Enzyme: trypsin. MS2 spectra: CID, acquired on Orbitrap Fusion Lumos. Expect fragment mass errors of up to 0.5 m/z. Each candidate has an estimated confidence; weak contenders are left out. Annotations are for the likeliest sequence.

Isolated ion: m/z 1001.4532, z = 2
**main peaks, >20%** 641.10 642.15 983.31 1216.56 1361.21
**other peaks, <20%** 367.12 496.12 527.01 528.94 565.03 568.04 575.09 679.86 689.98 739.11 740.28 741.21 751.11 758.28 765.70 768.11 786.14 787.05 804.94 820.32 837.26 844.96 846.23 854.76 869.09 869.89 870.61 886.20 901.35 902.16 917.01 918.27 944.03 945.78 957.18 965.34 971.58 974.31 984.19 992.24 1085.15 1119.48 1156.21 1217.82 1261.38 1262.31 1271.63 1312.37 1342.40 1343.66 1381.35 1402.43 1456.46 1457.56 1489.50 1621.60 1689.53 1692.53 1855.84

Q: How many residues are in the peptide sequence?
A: Its length is 17 residues.

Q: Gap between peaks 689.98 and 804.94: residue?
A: The spacing comes out at 114.96. That corresponds to aspartate (D), residue mass 115.03.

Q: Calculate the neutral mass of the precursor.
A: The m/z less the proton mass (1.00728), all multiplied by 2, is 2000.892 Da.

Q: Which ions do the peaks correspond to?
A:
b4-NH3	367.12
b5-NH3	496.12
y4	575.09
y5	689.98
a7	758.28
b7-H2O	768.11
b7	786.14
y6	804.94
y7-NH3	901.35
y7	918.27
parent-H2O++	992.24
y9	1119.48
y10	1216.56
b12	1312.37
y11	1402.43
y12	1489.50
y14	1689.53

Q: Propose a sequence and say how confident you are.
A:
- QAIAESWPNSLDDTC[+125.0477]AR (prob. 0.99)

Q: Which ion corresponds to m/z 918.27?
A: For m/z 918.27, the assignment is y7: the last 7 residues (LDDTCAR), charge 1+.